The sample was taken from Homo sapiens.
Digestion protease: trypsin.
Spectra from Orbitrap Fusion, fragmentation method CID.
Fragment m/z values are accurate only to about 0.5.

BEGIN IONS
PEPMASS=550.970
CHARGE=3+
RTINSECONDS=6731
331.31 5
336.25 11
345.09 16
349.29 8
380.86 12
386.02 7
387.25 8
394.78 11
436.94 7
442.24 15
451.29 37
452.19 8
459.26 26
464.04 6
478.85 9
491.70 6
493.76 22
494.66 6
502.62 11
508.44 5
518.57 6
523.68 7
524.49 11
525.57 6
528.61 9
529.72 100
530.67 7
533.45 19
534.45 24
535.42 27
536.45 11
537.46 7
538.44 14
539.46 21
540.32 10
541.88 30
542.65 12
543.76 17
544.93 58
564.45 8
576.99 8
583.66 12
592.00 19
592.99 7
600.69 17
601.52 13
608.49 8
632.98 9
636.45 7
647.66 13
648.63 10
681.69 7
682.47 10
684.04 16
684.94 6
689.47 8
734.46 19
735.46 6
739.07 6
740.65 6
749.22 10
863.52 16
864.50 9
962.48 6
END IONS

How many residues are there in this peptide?
Residue count: 11.

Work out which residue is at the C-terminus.
Arginine, R.

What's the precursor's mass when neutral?
1649.888 Da, which is the difference m/z − 1.00728 multiplied by 3.

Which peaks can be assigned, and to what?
{"y(3) +LVR": 387.25, "y(4) +F": 534.45, "y(5) +L": 647.66, "y(6) +S": 734.46, "y(7) +E": 863.52, "y(8) +V": 962.48, "b(1) +(+304.21)-H": 442.24, "b(4) 2+ +SC(+57.02)V": 394.78, "b(5) 2+ +E": 459.26, "b(8) 2+ +SLF": 632.98, "b(10) 2+ +LV": 739.07, "parent-H2O 3+": 544.93, "y(6) M+1": 735.46, "y(7) M+1": 864.50}

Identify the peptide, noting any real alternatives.
(+304.21)-HSC(+57.02)VESLFLVR, probability 0.99